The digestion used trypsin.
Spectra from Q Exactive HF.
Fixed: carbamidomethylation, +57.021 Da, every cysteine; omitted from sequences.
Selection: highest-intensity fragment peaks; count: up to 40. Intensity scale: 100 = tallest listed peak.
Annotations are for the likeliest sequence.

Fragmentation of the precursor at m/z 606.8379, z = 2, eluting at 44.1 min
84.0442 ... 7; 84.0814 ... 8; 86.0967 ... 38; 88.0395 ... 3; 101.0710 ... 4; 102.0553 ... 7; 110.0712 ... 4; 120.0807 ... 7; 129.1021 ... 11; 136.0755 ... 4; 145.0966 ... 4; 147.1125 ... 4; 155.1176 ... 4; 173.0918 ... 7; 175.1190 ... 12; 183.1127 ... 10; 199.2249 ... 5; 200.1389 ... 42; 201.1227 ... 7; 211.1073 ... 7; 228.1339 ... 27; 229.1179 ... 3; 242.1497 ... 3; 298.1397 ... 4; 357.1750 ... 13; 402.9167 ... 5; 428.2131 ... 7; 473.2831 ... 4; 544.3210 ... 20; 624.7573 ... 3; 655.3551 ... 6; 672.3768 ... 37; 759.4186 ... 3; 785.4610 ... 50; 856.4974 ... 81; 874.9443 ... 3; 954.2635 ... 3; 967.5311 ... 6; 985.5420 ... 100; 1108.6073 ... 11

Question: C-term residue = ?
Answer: Residue: arginine (R).

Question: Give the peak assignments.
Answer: 175.1190 is y1 | 473.2831 is y4 | 544.3210 is y5 | 672.3768 is y6 | 785.4610 is y7 | 856.4974 is y8 | 985.5420 is y9 | 228.1339 is b2 | 357.1750 is b3 | 428.2131 is b4 | 655.3551 is y6-NH3 | 211.1073 is b2-NH3 | 200.1389 is a2 | 242.1497 is int IQ | 84.0442 is immonium E-H2O | 86.0967 is immonium L/I | 101.0710 is immonium Q | 102.0553 is immonium E

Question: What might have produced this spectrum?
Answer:
  NLEAIQANIAR, probability 98%

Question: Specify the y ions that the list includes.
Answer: y1, y4, y5, y6, y7, y8 and y9.